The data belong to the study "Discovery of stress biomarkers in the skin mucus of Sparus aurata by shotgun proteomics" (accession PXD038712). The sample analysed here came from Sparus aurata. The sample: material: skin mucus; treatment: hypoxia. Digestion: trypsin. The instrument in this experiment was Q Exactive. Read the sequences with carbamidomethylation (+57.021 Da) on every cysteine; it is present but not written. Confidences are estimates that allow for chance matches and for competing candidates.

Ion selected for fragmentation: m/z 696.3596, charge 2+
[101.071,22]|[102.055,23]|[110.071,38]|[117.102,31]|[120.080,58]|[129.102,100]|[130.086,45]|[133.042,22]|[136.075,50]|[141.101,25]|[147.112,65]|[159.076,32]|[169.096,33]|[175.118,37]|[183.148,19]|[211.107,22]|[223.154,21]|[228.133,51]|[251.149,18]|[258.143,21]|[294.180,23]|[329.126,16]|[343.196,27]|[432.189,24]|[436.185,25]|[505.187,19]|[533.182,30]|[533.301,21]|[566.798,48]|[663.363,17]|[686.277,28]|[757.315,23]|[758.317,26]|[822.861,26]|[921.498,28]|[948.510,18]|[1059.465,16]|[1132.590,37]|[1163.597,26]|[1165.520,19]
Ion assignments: b2 159.08 | y1 175.12 | y5 533.30 | y11²⁺ 566.80 | y9 948.51 | y11 1132.59
Candidates:
1) SATPSTNSILSTGR	0.90
Modified residues: none
Bonds covered: 5 of 13
From protein: non-specific serine/threonine protein kinase (MARK2, A0A671TRA7)
Position in protein: 496-509
Organism: Sparus aurata
Order not shown by the fragments: S1-A2, P4-S5, T6-I9, L10-G13